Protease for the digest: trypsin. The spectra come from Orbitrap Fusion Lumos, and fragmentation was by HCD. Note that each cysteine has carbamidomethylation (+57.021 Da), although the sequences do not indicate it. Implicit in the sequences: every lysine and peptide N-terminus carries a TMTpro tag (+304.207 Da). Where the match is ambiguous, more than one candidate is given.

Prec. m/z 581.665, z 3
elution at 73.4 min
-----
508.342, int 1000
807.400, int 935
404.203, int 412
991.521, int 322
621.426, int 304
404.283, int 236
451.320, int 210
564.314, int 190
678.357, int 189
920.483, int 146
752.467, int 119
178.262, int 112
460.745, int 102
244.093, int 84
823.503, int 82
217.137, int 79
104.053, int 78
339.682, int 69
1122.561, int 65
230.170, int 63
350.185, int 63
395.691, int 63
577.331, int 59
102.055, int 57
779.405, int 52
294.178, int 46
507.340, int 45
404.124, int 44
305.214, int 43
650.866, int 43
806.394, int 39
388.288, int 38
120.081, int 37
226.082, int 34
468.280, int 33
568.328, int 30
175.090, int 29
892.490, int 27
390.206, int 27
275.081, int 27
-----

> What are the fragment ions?
451.320 (y1 +K) | 508.342 (y2 +G) | 621.426 (y3 +L) | 752.467 (y4 +M) | 823.503 (y5 +A) | 404.283 (b1 +V) | 564.314 (b2 +C) | 678.357 (b3 +N) | 807.400 (b4 +E) | 920.483 (b5 +L) | 991.521 (b6 +A) | 1122.561 (b7 +M) | 779.405 (a4) | 892.490 (a5) | 226.082 (internal-NE-H2O) | 244.093 (internal-NE) | 275.081 (internal-CN) | 404.124 (internal-CNE) | 102.055 (immonium E) | 104.053 (immonium M) | 305.214 (whole tag)

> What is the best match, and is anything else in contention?
VCNELAMLGK - near certain

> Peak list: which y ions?
y1, y2, y3, y4 and y5.